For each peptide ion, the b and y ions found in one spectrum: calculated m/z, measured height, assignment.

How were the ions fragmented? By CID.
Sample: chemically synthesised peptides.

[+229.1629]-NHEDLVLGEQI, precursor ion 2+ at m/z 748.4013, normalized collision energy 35
(260.160 70) = y2
(344.213 10) = b1
(389.203 20) = y3
(419.716 90) = b5 2+
(446.225 50) = y4
(469.251 230) = b6 2+
(481.272 20) = b2
(525.793 130) = b7 2+
(554.303 160) = b8 2+
(559.309 280) = y5
(576.798 90) = y10 2+
(610.315 70) = b3
(618.825 529) = b9 2+
(658.377 50) = y6
(682.854 999) = b10 2+
(725.342 240) = b4
(771.461 20) = y7
(838.426 120) = b5
(886.488 10) = y8
(937.494 629) = b6
(1015.531 10) = y9
(1050.578 529) = b7
(1107.600 100) = b8
(1152.589 10) = y10
(1236.642 250) = b9

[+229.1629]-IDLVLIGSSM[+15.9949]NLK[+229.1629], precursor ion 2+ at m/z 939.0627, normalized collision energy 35
(343.254 77) = b1
(376.276 154) = y1
(458.281 692) = b2
(489.360 77) = y2
(571.365 384) = b3
(603.403 77) = y3
(670.434 692) = b4
(783.518 922) = b5
(837.470 77) = y5
(896.602 999) = b6
(924.502 154) = y6
(953.623 154) = b7
(981.524 692) = y7
(1040.655 77) = b8
(1094.608 230) = y8
(1207.692 307) = y9
(1306.760 77) = y10
(1419.844 154) = y11
(1501.850 77) = b12

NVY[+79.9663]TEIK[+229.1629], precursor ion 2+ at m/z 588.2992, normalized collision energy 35
(214.119 150) = b2
(360.229 20) = y4 2+
(376.276 999) = y1
(457.148 310) = b3
(481.743 40) = y5 2+
(489.360 549) = y2
(531.278 200) = y6 2+
(558.196 280) = b4
(618.402 220) = y3
(687.239 290) = b5
(719.450 490) = y4
(800.323 380) = b6
(962.480 949) = y5

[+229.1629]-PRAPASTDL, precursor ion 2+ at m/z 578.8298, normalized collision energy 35
(247.129 20) = y2
(326.211 20) = b4 2+
(327.223 10) = b1
(348.177 20) = y3
(361.729 20) = b5 2+
(405.245 20) = b6 2+
(415.722 30) = y8 2+
(435.209 10) = y4
(455.769 90) = b7 2+
(483.324 50) = b2
(513.282 999) = b8 2+
(554.361 50) = b3
(603.298 30) = y6
(674.336 20) = y7
(722.451 30) = b5
(809.483 30) = b6
(830.437 10) = y8
(910.531 30) = b7
(1025.558 20) = b8

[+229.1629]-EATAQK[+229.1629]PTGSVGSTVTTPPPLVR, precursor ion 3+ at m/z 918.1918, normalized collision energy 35
(359.213 60) = b1
(390.242 10) = y7 2+
(430.250 120) = b2
(484.324 20) = y4
(531.298 120) = b3
(544.329 579) = b6 2+
(581.377 90) = y5
(584.340 10) = y11 2+
(592.856 20) = b7 2+
(602.335 100) = b4
(643.379 140) = b8 2+
(662.385 40) = y13 2+
(671.890 50) = b9 2+
(678.430 999) = y6
(705.901 150) = y14 2+
(715.406 360) = b10 2+
(730.393 120) = b5
(764.940 569) = b11 2+
(779.477 250) = y7
(793.451 230) = b12 2+
(833.462 30) = y17 2+
(836.967 200) = b13 2+
(880.525 480) = y8
(887.491 350) = b14 2+
(937.025 380) = b15 2+
(979.594 230) = y9
(987.549 290) = b16 2+
(1012.091 240) = y18 2+
(1038.073 390) = b17 2+
(1076.120 60) = y19 2+
(1080.641 140) = y10
(1086.599 60) = b18 2+
(1087.651 180) = b6
(1111.639 50) = y20 2+
(1162.163 160) = y21 2+
(1167.673 120) = y11
(1197.681 240) = y22 2+
(1224.695 420) = y12
(1240.194 30) = b21 2+
(1285.752 30) = b8
(1289.728 110) = b22 2+
(1323.763 100) = y13
(1410.795 40) = y14
(1429.805 10) = b10
(1467.817 60) = y15
(1528.874 20) = b11
(1568.864 40) = y16
(1585.895 20) = b12
(1665.917 210) = y17

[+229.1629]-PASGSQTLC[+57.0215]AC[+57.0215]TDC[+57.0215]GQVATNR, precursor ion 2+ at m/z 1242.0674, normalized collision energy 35
(390.210 10) = y3
(398.260 50) = b2
(461.247 60) = y4
(485.292 70) = b3
(542.314 50) = b4
(560.315 50) = y5
(561.254 10) = y10 2+
(629.346 70) = b5
(688.374 10) = y6
(745.395 60) = y7
(756.803 10) = y13 2+
(757.404 200) = b6
(813.345 10) = y14 2+
(858.452 210) = b7
(905.426 999) = y8
(927.898 30) = y16 2+
(971.536 260) = b8
(1020.453 110) = y9
(1121.500 120) = y10
(1131.567 230) = b9
(1202.604 180) = b10
(1281.531 150) = y11
(1352.568 180) = y12
(1362.634 90) = b11
(1463.682 50) = b12
(1512.599 270) = y13
(1578.709 659) = b13
(1625.683 120) = y14
(1726.731 120) = y15
(1738.740 30) = b14
(1795.761 30) = b15
(1854.789 30) = y16
(1923.820 60) = b16
(1941.821 50) = y17
(1998.843 60) = y18

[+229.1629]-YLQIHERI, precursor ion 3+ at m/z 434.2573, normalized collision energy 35
(277.656 538) = y4 2+
(288.203 77) = y2
(334.198 154) = y5 2+
(393.234 154) = b1
(398.227 38) = y6 2+
(417.246 500) = y3
(442.763 115) = b5 2+
(506.318 384) = b2
(507.285 192) = b6 2+
(554.305 999) = y4
(585.335 38) = b7 2+
(634.376 692) = b3
(667.389 230) = y5
(747.460 307) = b4

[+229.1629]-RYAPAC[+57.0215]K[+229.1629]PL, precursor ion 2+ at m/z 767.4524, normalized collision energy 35
(386.271 110) = b1
(549.335 50) = b2
(574.820 10) = y8 2+
(586.413 60) = y3
(620.372 140) = b3
(653.379 999) = b7 2+
(701.905 140) = b8 2+
(717.424 20) = b4
(746.443 260) = y4
(788.462 30) = b5
(817.480 20) = y5
(914.533 250) = y6
(948.492 40) = b6
(985.570 110) = y7
(1148.634 220) = y8
(1305.750 60) = b7

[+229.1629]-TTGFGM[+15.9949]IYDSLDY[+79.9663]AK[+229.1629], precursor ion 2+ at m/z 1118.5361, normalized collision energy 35
(331.218 20) = b1
(376.276 140) = y1
(432.266 40) = b2
(447.313 50) = y2
(489.287 50) = b3
(636.355 90) = b4
(690.343 400) = y3
(693.377 70) = b5
(805.369 110) = y4
(840.412 80) = b6
(874.396 10) = y12 2+
(902.907 10) = y13 2+
(918.453 70) = y5
(953.496 330) = b7
(1005.486 999) = y6
(1120.512 30) = y7
(1231.587 629) = b9
(1283.576 200) = y8
(1318.619 30) = b10
(1396.660 90) = y9
(1431.703 30) = b11
(1543.695 20) = y10
(1546.730 250) = b12
(1600.717 60) = y11
(1747.785 20) = y12
(1789.759 20) = b13
(1804.807 40) = y13
(1860.797 50) = b14
(1905.854 30) = y14

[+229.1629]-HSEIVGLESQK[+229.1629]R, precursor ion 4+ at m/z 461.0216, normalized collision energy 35
(175.119 10) = y1
(227.634 20) = b2 2+
(292.156 200) = b3 2+
(330.536 20) = y6 3+
(330.721 20) = y3 2+
(348.698 420) = b4 2+
(367.229 80) = b1
(374.237 120) = y4 2+
(382.566 140) = y8 3+
(398.232 130) = b5 2+
(420.261 30) = y9 3+
(426.742 100) = b6 2+
(438.759 140) = y5 2+
(483.285 10) = b7 2+
(492.286 10) = y11 3+
(495.301 110) = y6 2+
(523.811 999) = y7 2+
(532.377 10) = y2
(547.806 20) = b8 2+
(556.322 20) = b11 3+
(573.346 619) = y8 2+
(583.304 220) = b3
(629.888 200) = y9 2+
(694.409 20) = y10 2+
(696.388 190) = b4

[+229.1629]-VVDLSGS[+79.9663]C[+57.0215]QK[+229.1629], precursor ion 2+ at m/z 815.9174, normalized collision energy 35
(329.239 150) = b1
(376.276 320) = y1
(428.307 110) = b2
(488.212 30) = y6 2+
(504.334 100) = y2
(543.334 999) = b3
(544.754 190) = y7 2+
(602.268 40) = y8 2+
(651.802 110) = y9 2+
(656.418 230) = b4
(664.365 330) = y3
(743.450 310) = b5
(800.472 230) = b6
(831.363 30) = y4
(888.385 40) = y5
(975.417 120) = y6
(1088.501 290) = y7
(1203.528 80) = y8
(1255.559 80) = b9
(1302.596 90) = y9

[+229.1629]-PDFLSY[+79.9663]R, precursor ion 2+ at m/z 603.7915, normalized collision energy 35
(175.119 20) = y1
(418.149 30) = y2
(442.250 959) = b2
(505.181 90) = y3
(589.318 150) = b3
(618.265 80) = y4
(702.402 250) = b4
(765.333 999) = y5
(789.434 130) = b5
(880.360 40) = y6
(1032.464 110) = b6

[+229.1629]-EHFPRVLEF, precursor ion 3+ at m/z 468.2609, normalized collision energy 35
(166.086 160) = y1
(248.639 70) = b2 2+
(322.174 220) = b3 2+
(359.213 40) = b1
(370.700 40) = b4 2+
(380.721 80) = y6 2+
(408.213 10) = y3
(448.751 50) = b5 2+
(454.255 140) = y7 2+
(496.272 420) = b2
(498.285 50) = b6 2+
(554.827 210) = b7 2+
(619.348 999) = b8 2+
(643.340 50) = b3
(760.435 310) = y6
(907.504 10) = y7

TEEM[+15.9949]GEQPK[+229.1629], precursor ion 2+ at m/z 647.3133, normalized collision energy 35
(231.098 20) = b2
(360.140 20) = b3
(376.276 70) = y1
(467.747 70) = y6 2+
(473.328 999) = y2
(507.176 60) = b4
(532.268 230) = y7 2+
(564.197 30) = b5
(601.387 240) = y3
(693.240 140) = b6
(730.430 30) = y4
(787.451 110) = y5
(821.298 430) = b7
(918.351 20) = b8
(934.487 40) = y6
(1063.529 20) = y7